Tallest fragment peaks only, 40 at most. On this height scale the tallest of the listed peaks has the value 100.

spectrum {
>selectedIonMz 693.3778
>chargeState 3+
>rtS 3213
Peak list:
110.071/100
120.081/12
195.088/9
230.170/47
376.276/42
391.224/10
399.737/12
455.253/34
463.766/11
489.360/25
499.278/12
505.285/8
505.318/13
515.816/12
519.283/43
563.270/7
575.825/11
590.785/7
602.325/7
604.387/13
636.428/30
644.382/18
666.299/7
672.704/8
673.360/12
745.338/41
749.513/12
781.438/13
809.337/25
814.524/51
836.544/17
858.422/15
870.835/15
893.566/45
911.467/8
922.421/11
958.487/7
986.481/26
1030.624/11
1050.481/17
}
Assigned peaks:
602.33 → y6
673.36 → y7 +A
911.47 → y9 +TH
499.28 → b7^2
110.07 → H immonium
230.17 → cleaved tag
Putative IDs:
1) [TMT6plex]-VTHTITDAVTHAAEGLGR (60%)
2) another sequence or form (40%)
Precursor neutral mass: 2077.112 Da

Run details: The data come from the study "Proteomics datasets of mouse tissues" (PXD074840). Organism(s): Mus musculus. Conditions of this sample: strain: C57BL/6N; sex: male and female mixed in TMT set. The sample was digested using trypsin. The mass spectrometer used was Orbitrap Exploris 240, with HCD as the fragmentation method.